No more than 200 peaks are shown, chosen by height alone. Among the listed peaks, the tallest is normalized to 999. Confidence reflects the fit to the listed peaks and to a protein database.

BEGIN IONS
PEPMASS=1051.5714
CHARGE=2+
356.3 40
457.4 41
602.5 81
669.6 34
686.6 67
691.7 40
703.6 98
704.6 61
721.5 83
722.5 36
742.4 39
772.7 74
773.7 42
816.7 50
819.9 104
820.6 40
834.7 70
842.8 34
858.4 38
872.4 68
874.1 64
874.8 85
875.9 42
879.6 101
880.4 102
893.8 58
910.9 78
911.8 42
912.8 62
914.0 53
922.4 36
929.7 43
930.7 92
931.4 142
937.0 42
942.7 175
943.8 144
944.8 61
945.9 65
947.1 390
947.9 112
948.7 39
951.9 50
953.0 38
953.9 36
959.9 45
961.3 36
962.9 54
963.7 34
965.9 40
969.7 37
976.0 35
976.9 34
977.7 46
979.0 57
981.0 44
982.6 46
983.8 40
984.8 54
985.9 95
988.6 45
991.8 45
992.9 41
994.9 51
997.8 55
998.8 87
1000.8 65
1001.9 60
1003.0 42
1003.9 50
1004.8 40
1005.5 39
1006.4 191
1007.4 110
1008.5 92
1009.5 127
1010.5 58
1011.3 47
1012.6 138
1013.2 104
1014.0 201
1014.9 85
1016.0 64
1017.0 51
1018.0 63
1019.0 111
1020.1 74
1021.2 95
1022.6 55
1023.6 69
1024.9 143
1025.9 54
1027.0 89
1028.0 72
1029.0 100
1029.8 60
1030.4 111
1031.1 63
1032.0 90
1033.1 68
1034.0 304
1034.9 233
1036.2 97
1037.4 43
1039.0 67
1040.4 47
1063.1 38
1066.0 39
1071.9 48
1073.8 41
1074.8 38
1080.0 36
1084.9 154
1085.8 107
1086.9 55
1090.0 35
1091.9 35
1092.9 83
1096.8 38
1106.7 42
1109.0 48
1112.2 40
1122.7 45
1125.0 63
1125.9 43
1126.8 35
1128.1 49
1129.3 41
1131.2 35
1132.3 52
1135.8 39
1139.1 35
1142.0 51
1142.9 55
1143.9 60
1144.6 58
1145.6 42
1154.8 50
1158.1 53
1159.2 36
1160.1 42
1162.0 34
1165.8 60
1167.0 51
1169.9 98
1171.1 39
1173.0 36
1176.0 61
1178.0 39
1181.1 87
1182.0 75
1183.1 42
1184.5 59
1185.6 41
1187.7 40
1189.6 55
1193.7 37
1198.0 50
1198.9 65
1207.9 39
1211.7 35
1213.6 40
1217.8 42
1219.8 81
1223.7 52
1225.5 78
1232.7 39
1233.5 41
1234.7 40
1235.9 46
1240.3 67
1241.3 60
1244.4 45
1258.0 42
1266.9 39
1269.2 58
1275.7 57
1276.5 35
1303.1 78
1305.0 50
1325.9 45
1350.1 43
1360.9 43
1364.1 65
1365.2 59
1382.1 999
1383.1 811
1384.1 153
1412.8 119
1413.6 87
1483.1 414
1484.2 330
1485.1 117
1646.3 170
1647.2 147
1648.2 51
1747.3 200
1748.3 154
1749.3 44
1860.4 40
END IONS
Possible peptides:
#1 NQITYTPSLAAGLFLDHLK (firm)
Modified residues: none
Chemical formula: C97H152N24O28
Calculated mass: 2101.1208 Da
Precursor error: +3.5 ppm
Matched intensity: 31%
Cleavages seen: 10 of 18
Residues whose order the peaks leave open: N1-Q2, P7-S8, G12-L13, F14-K19
Ion assignments:
ion	m/z
y6	772.7
y8 +GL	942.7
y9 +A	1014.0
y10 +A	1084.9
y11 +L	1198.0
y13 +PS	1382.1
y14 +T	1483.1
y15 +Y	1646.3
y16 +T	1747.3
y17 +I	1860.4
y17^2+	930.7
b6	721.5
b9 +PSL	1019.0
b10 +A	1090.0
b5-H2O	602.5
b6-H2O	703.6
b9-H2O	1000.8
b10-H2O	1071.9
b11-H2O	1142.9
b11-NH3	1143.9
b6 isotope	722.5
y6 isotope	773.7
y9 isotope	1014.9
b9 isotope	1020.1
y10 isotope	1085.8
y13 isotope	1383.1
y14 isotope	1484.2
y15 isotope	1647.2
y16 isotope	1748.3

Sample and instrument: This one is from Selaginella moellendorffii. Recorded for this sample: run type: fraction series; material: green tissue; extract: native protein extract, size exclusion chromatography; fraction: SEC fraction 26. The digesting enzyme was trypsin. The mass spectrometer was Orbitrap Fusion Lumos. Fragment masses are of low resolution, good to about 0.5 m/z.